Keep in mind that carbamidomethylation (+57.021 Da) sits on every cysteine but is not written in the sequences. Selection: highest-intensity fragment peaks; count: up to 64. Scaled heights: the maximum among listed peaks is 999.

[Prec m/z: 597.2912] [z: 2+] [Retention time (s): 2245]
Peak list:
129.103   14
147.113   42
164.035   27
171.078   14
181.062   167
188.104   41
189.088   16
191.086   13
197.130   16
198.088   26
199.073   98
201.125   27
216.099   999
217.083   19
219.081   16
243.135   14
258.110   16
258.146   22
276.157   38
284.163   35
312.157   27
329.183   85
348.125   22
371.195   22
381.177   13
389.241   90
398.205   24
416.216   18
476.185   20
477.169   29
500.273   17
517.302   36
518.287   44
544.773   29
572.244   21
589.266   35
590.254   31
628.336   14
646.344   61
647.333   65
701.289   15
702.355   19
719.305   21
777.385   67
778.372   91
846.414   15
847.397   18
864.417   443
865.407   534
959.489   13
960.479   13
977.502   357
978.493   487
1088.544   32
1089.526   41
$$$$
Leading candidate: SQISMEQLEK isolated at M+1 (85%)
Molecular formula: C49H85N13O19S | Monoisotopic mass: 1191.5805 Da | Protein's organism: Homo sapiens | Order taken from the database: S1-Q2
Assignments: 129.103 = y1-H2O, 147.113 = y1, 188.104 = a2, 191.086 = internal SM-CO, 198.088 = b2-H2O, 199.073 = b2-NH3, 201.125 = internal IS, 216.099 = b2, 219.081 = internal SM, 243.135 = internal LE, 258.110 = internal EQ, 258.146 = y2-H2O, 276.157 = y2, 312.157 = b3-NH3, 329.183 = b3, 348.125 = internal SME, 371.195 = internal EQL, 389.241 = y3, 398.205 = b4-H2O, 416.216 = b4, 476.185 = internal SMEQ, 500.273 = y4-NH3, 517.302 = y4, 544.773 = y9-NH3 2+, 628.336 = y5-H2O, 646.344 = y5, 777.385 = y6, 846.414 = y7-H2O, 847.397 = y7-NH3, 864.417 = y7, 959.489 = y8-H2O, 960.479 = y8-NH3, 977.502 = y8, 1088.544 = y9-NH3

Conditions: The sample under study is from Homo sapiens. Proteolysis: trypsin. How were the ions fragmented? By HCD.